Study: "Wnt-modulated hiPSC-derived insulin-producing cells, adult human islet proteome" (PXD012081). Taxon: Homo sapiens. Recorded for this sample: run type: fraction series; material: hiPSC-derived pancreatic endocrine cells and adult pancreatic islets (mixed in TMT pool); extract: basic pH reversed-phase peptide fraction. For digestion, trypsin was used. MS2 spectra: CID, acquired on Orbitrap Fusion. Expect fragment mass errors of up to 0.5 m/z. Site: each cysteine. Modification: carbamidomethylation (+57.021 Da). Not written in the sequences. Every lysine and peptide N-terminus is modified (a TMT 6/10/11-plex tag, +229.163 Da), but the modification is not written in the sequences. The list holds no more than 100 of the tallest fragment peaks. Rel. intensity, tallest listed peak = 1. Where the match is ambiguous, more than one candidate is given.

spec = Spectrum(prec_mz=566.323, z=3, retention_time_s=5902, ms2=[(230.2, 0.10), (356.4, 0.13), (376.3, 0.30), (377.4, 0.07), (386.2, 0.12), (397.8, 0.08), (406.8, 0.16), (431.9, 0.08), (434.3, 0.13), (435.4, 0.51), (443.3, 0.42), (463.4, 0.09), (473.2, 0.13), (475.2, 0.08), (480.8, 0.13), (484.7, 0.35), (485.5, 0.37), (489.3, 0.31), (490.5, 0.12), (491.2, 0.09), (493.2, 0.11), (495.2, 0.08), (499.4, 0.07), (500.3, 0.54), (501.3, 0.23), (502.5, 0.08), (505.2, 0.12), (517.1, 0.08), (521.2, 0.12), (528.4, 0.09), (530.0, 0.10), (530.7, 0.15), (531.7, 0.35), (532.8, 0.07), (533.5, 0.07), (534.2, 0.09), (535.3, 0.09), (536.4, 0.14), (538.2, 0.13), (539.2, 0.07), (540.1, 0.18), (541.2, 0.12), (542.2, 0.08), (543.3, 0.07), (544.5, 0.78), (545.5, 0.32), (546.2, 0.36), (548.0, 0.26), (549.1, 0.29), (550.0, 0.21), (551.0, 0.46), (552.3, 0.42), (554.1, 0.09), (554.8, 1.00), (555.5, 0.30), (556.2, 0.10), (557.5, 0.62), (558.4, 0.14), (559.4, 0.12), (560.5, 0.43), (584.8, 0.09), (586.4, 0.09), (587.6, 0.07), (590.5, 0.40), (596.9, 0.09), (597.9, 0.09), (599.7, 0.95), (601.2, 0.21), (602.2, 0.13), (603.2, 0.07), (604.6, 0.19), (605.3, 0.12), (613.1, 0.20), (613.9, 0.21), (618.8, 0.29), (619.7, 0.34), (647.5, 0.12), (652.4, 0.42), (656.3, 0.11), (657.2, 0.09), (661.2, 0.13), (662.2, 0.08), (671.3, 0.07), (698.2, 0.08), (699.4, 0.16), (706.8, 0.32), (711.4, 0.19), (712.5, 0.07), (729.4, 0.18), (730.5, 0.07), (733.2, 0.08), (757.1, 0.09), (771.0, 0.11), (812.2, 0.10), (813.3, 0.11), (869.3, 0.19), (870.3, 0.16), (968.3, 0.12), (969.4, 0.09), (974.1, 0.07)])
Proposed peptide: LQEVLGVQTGGPGGR
Match confidence: near certain, 99%
Modified residues: only the fixed ones
Backbone bonds with an ion: 6 of 14
Source protein: Dual specificity tyrosine-phosphorylation-regulated kinase 1B (DYRK1B, Q9Y463)
Location: 375-389
Neutral mass: 1695.947 Da
Order not fixed by the main ion series: L1-Q2, E3-V4, L5-V7, P12-R15
Assignments: y4 at 386.2, y6 at 500.3, y7 at 601.2, y8 at 729.4, y13++ at 613.9, b4 at 699.4, b7++ at 484.7, b9++ at 599.7, b11++ at 656.3, b9-H2O++ at 590.5, precursor-H2O+++ at 560.5, y6 iso1 at 501.3, y8 iso1 at 730.5